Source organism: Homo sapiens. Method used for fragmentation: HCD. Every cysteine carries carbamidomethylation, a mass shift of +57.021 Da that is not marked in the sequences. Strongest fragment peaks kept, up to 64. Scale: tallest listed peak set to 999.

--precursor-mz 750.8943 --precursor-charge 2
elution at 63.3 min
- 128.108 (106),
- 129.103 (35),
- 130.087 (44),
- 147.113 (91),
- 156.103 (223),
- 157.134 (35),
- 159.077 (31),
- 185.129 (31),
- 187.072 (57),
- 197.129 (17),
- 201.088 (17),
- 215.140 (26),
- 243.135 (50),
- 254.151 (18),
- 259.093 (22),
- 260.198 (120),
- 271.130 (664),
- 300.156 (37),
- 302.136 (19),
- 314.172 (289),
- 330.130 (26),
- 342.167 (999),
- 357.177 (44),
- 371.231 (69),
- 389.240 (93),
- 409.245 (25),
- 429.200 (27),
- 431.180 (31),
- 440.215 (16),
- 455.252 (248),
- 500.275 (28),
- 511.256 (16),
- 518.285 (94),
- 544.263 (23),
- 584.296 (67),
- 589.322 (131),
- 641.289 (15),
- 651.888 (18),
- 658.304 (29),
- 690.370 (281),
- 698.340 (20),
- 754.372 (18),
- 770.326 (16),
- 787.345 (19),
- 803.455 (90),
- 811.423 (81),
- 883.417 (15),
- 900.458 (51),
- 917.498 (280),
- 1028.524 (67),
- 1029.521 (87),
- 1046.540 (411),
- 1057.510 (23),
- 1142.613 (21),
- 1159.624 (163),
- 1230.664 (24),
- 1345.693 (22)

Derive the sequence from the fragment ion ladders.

For precursor m/z 750.8943 and charge 2+: neutral mass 1499.774 Da.

y ions in order from the C-terminus, measured from water plus a proton (19.018):
y1 147.113: +128.095 = K
y2 260.198: +113.085 = L/I
y3 389.240: +129.042 = E
y4 518.285: +129.045 = E
y5 589.322: +71.037 = A
y6 690.370: +101.048 = T
y7 803.455: +113.085 = L/I
y8 917.498: +114.043 = N
y9 1046.540: +129.042 = E
y10 1159.624: +113.084 = L/I
y11 1230.664: +71.040 = A
y12 1345.693: +115.029 = D
Delta mass, final y ion to intact peptide (MH+): 155.09 = L/I with the terminal +42.01

b series, read from the N-terminus, starting from a proton (1.007):
b1 156.103: +155.096 = L/I with the terminal +42.01
b2 271.130: +115.027 = D
b3 342.167: +71.037 = A
b4 455.252: +113.085 = L/I
b5 584.296: +129.044 = E
b6 698.340: +114.044 = N
b7 811.423: +113.083 = L/I

With a calculated mass of 1499.772 Da, [+42.0106]-LDALENLTAEELK is the matched peptide. The ladders do not distinguish L from I.

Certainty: almost certain
Peak labels: 342.167 = b3 | 271.130 = b2 | 1046.540 = y9 | 314.172 = a3 | 690.370 = y6 | 917.498 = y8 | 455.252 = b4 | 156.103 = b1 | 1159.624 = y10 | 589.322 = y5 | 260.198 = y2 | 128.108 = a1 | 518.285 = y4 | 389.240 = y3 | 147.113 = y1 | 803.455 = y7 | 1029.521 = y9-NH3 | 811.423 = b7 | 371.231 = y3-H2O | 584.296 = b5 | 1028.524 = y9-H2O | 187.072 = int(DA) | 243.135 = a2 | 130.087 = y1-NH3 | 357.177 = int(LEN) | 300.156 = int(DAL) | 157.134 = int(AL-CO) | 129.103 = y1-H2O | 185.129 = int(AL) | 431.180 = int(TAEE) | 159.077 = int(DA-CO) | 500.275 = y4-H2O | 429.200 = int(DALE) | 330.130 = int(AEE) | 215.140 = int(LT) | 1230.664 = y11 | 1345.693 = y12 | 259.093 = int(EE) | 698.340 = b6 | 302.136 = int(TAE) | 201.088 = int(AE) | 197.129 = int(LT-H2O)